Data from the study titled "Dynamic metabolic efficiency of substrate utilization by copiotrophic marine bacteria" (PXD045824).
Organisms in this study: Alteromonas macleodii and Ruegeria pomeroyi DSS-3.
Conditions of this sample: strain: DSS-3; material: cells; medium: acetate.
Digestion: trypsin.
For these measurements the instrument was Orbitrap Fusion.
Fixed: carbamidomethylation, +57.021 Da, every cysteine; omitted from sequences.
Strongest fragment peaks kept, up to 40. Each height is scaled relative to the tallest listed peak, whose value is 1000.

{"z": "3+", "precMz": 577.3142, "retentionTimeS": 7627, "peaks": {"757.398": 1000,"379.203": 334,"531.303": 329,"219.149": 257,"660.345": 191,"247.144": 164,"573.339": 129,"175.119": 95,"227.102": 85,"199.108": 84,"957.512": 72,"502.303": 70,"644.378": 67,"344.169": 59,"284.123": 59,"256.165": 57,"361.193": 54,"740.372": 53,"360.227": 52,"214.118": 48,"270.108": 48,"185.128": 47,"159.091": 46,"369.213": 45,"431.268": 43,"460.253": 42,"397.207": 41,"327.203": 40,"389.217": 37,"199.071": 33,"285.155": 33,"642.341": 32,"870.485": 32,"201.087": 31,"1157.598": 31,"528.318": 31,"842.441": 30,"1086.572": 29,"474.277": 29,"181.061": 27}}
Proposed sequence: FVLAAAAESLPEGIWR, 99%
Chemical formula: C81H124N20O22
Calculated monoisotopic mass: 1728.9199 Da
Mass error: +0.5 ppm
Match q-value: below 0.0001
Protein: Cytosol aminopeptidase family protein (SPO3717, Q5LM47)
Protein positions: 78-93
Order not fixed by the main ion series: F1-V2
Explained peaks: 159.091 imm W, 175.119 y1, 185.128 internal-LA, 199.108 internal-PE-CO, 201.087 internal-AE, 214.118 internal-AAA, 219.149 a2, 227.102 internal-PE, 247.144 b2, 256.165 internal-LAA, 284.123 internal-PEG, 285.155 internal-AAAA, 327.203 internal-LAAA, 344.169 y2-NH3, 360.227 b3, 361.193 y2, 379.203 y6++, 397.207 internal-LPEG, 431.268 b4, 474.277 y3, 502.303 b5, 531.303 y4, 573.339 b6, 642.341 y5-H2O, 644.378 b7, 660.345 y5, 740.372 y6-NH3, 757.398 y6, 842.441 b9-H2O, 870.485 y7, 957.512 y8, 1086.572 y9, 1157.598 y10